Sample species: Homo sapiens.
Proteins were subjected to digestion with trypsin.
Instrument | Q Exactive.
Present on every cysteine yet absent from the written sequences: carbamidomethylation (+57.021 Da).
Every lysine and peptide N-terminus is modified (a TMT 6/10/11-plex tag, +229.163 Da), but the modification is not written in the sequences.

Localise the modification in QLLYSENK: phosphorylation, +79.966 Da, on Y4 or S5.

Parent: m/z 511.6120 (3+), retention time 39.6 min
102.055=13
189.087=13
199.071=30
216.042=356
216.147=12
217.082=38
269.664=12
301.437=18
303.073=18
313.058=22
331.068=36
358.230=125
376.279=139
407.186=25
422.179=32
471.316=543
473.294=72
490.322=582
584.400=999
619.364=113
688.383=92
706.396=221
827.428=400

The modification resides on Y4; written in full, QLLY[+79.9663]SENK. Y4 fits y4 at 706.396 and b4 at 827.428; the alternative, S5, fails to.

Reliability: very strong
Matched peaks: 376.279: y1 | 490.322: y2 | 619.364: y3 | 706.396: y4 | 358.230: b1 | 471.316: b2 | 584.400: b3 | 827.428: b4 | 473.294: y2-NH3 | 688.383: y4-H2O | 189.087: int. SE-CO | 199.071: int. SE-H2O | 217.082: int. SE | 303.073: int. Y[+79.9663]S-CO | 313.058: int. Y[+79.9663]S-H2O | 331.068: int. Y[+79.9663]S | 102.055: immonium E | 216.042: immonium Y(ph)